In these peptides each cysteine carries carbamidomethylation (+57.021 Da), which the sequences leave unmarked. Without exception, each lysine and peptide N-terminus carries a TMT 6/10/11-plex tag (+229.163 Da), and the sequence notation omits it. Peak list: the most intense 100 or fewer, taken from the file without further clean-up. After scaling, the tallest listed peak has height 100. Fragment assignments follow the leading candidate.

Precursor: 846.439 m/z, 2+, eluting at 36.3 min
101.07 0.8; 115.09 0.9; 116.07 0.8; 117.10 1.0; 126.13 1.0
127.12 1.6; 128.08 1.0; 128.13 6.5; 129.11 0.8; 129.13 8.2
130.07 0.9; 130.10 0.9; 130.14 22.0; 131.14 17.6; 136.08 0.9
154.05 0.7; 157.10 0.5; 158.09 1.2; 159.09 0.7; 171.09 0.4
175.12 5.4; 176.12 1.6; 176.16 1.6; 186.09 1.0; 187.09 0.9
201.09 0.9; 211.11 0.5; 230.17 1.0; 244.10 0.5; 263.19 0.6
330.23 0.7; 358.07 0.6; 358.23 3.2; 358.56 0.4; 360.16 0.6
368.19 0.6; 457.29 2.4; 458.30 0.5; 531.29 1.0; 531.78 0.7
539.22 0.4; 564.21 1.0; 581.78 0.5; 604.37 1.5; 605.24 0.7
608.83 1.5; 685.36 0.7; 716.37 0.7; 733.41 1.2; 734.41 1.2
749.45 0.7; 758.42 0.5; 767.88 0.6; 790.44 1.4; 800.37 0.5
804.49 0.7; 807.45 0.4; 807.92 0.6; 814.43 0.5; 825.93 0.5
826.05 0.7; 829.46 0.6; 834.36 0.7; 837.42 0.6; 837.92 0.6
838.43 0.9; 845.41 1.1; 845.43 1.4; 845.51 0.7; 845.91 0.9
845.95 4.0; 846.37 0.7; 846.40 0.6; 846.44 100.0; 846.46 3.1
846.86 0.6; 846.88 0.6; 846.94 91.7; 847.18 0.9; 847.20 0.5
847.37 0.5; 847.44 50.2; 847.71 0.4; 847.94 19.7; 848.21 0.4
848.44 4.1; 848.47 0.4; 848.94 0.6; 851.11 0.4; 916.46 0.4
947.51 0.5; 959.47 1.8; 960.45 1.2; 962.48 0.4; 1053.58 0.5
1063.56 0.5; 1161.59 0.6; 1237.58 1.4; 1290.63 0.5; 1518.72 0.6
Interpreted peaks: 101.07 [immonium Q]; 126.13 [reporter]; 127.12 [reporter]; 128.13 [reporter]; 129.11 [immonium R]; 129.13 [reporter]; 130.14 [reporter]; 131.14 [reporter]; 158.09 [y1-NH3]; 159.09 [immonium W]; 175.12 [y1]; 176.12 [y1 iso1]; 230.17 [whole tag]; 330.23 [a1]; 358.23 [b1]; 457.29 [b2]; 458.30 [b2 iso1]; 531.29 [y4]; 604.37 [b3]; 716.37 [y6]; 733.41 [b4]; 734.41 [b4 iso1]; 790.44 [b5]; 837.42 [p-H2O^2]; 837.92 [p-H2O^2 iso1]; 846.44 [p^2]; 959.47 [y8]; 1161.59 [b8]; 1290.63 [b9]
First choice: QVFEGWNAEVQR (confidence 0.99)
Modifications: only the fixed ones
Chemical formula: C73[13C]4H115N20[15N]O22
Theoretical neutral mass: 1690.8630 Da
Cleavages seen: 9 of 11
Neutral mass: 1690.863 Da
Order not fixed by the main ion series: N7-A8, V10-Q11

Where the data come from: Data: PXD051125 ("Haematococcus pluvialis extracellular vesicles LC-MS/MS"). Sample conditions: organism: Haematococcus pluvialis; material: extracellular vesicles from culture medium; treatment: high light (350 µmol/m2/s) and sodium acetate (45 mM) stress; extract: exosome protein extraction kit, tryptic peptides; method: TMT labelling, HPLC fractionation, LC-MS/MS. The peptides come from proteins digested with trypsin.